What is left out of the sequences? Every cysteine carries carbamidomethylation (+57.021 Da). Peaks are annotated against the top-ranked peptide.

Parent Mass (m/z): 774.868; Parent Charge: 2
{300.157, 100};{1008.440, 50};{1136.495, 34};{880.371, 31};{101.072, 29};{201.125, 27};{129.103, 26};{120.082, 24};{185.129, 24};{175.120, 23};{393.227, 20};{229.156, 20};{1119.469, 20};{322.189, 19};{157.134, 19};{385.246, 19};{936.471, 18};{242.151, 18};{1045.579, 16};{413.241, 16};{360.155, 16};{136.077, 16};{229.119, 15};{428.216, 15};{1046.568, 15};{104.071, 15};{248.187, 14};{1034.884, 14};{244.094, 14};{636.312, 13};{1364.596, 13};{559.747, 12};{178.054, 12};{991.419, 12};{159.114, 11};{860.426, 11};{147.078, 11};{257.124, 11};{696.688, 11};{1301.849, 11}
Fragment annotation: 101.072 imm. Q | 120.082 imm. F | 157.134 a2 | 175.120 y1 | 185.129 b2 | 201.125 int(DL-28) | 229.119 int(DL) | 242.151 int(LQ) | 244.094 int(QD) | 257.124 int(QQ) | 300.157 b3 | 322.189 y2 | 385.246 a4 | 393.227 y3 | 413.241 b4 | 428.216 int(ADLQ) | 559.747 y9-18^2 | 636.312 y5 | 991.419 y8-17 | 1008.440 y8 | 1119.469 y9-17 | 1136.495 y9
Rank 1: LADLQQDEDQAFR (confident, 99%)
Molecular formula: C65H101N19O25 | Matched intensity: 66% | Neutral mass: 1547.721 Da | Cleavage: one end was not made by the enzyme

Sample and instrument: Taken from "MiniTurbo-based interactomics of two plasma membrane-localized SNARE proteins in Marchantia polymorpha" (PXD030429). The sample analysed here came from Marchantia polymorpha. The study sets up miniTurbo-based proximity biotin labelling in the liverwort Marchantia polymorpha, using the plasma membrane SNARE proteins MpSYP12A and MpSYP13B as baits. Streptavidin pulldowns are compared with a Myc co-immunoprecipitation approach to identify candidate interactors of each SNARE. Streptavidin or Myc-Trap pulldown, on-bead trypsin digestion, stage-tip desalting; nanoLC C18 (EASY-nLC) coupled to Q Exactive (Plus), DDA Top10/Top15 HCD. Proteins were proteolysed with trypsin. MS/MS on Q Exactive, fragmentation by HCD.